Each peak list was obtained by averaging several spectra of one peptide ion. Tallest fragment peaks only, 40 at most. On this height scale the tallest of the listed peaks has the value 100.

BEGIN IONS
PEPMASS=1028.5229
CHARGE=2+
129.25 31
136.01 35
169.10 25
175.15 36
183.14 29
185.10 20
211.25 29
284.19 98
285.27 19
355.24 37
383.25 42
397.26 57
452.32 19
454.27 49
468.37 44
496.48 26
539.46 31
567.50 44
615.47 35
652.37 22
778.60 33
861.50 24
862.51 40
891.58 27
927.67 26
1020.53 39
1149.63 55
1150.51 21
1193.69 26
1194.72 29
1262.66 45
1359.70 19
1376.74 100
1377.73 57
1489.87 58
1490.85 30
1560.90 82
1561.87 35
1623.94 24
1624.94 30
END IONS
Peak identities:
- 175.15: y1
- 452.32: y3
- 615.47: y4
- 778.60: y5
- 891.58: y6
- 1020.53: y7
- 1149.63: y8
- 1262.66: y9
- 1376.74: y10
- 1489.87: y11
- 1560.90: y12
- 211.25: b2
- 397.26: b4
- 496.48: b5
- 567.50: b6
- 1359.70: y10-NH3
- 183.14: a2
- 468.37: a5
- 539.46: a6
- 652.37: a7
- 136.01: imm Y
- 1150.51: y8+i
- 1377.73: y10+i
- 1490.85: y11+i
- 1561.87: y12+i
Top hit: LPADVAINLEELYYNYR (0.99)
Mods: none | Formula: C95H142N22O29 | Theoretical neutral mass: 2055.0313 Da | Share of listed intensity explained: 66% | Cleavages seen: 13 of 16 | Residues whose order the peaks leave open: L1-P2, A3-D4, N15-Y16

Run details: Organism: Zea mays. Ion dissociation was performed by HCD. Fragment m/z values are accurate only to about 0.5.